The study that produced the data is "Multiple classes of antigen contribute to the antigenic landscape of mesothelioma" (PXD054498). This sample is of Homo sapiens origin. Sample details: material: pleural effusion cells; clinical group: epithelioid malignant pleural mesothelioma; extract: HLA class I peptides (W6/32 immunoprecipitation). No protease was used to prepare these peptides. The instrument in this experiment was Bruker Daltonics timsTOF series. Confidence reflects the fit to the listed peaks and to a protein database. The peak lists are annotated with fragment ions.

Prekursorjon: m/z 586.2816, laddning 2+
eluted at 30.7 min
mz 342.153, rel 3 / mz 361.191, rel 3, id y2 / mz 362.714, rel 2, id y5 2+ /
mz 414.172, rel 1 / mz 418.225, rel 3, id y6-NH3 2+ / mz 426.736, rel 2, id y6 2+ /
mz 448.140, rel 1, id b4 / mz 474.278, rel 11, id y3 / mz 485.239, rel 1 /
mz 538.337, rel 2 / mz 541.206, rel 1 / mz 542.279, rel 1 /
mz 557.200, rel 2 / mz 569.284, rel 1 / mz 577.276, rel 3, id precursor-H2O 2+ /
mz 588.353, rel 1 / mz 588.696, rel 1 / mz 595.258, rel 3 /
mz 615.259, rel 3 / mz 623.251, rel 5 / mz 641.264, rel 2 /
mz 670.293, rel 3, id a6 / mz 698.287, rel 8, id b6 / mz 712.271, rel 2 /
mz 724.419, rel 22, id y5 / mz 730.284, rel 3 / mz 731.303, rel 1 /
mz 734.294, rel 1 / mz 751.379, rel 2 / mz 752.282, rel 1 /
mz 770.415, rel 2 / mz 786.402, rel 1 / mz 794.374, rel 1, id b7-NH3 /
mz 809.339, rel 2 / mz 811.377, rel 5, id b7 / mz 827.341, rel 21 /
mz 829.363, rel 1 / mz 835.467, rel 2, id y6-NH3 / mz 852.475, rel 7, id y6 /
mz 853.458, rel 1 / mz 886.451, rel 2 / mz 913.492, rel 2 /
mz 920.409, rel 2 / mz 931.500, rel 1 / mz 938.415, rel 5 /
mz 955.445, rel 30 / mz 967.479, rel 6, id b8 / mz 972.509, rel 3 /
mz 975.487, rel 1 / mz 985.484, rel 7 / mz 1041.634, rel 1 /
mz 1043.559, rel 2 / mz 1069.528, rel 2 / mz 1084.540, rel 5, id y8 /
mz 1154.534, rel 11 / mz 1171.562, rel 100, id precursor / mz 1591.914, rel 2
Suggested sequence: SECQHLIRW
P(correct): 0.99
PTMs: none
Chemical formula: C51H78N16O14S
Theoretical neutral mass: 1170.5604 Da
Protein's organism: Homo sapiens
Measured neutral mass: 1170.549 Da